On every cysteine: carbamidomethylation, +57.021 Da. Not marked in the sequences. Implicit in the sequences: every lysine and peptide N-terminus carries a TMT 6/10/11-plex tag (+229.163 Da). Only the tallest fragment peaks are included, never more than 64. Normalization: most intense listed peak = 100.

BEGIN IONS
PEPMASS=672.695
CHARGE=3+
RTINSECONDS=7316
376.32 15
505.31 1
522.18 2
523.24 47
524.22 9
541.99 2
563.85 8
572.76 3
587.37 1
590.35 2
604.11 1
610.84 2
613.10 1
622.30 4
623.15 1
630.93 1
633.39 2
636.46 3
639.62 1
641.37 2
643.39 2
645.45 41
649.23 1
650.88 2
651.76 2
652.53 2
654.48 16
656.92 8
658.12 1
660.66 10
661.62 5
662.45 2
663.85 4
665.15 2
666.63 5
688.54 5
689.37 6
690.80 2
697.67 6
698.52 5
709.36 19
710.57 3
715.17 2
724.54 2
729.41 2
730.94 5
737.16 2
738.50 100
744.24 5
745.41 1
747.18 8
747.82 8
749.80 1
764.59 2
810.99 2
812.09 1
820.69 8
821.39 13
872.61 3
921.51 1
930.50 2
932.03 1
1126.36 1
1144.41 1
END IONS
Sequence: ASELNPDSTYSVFK (strong, 90%)
Mods: only the fixed ones
Molecular formula: C85[13C]8H144N18[15N]2O29
Monoisotopic mass: 2015.0617 Da
Explained intensity: 71%
Cleavages seen: 6 of 13
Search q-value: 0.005
Protein match: Superkiller complex protein 3 (Skic3, F8VPK0)
Position in protein: 624-637
Organism: Mus musculus
Stretches of unproven order: A1-N5, P6-T9
Peak labels: y(1) (376.32), y(2) (523.24), y(2) M+1 (524.22), b(9)-H2O++ (563.85), b(9)++ (572.76), y(3) (622.30), y(3) M+1 (623.15), b(10)-H2O++ (645.45), b(10)++ (654.48), parent-H2O+++ (666.63), b(11)++ (697.67), y(4) (709.36), b(12)-H2O++ (738.50), b(5) (744.24), b(5) M+1 (745.41), b(12)++ (747.18), b(13)++ (821.39)

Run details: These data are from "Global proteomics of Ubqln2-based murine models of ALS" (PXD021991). Organisms in this study: Homo sapiens and Mus musculus. Experimental condition: material: hippocampus; tmt channels: Ubqln2 knockout and wild type littermates mixed; method: TMT10-plex SPS-MS3, Orbitrap Fusion; fraction: 7. Digestion of the proteins employed trypsin. Tandem mass spectra were obtained by CID. MS2 resolution: low (0.5 m/z tolerance).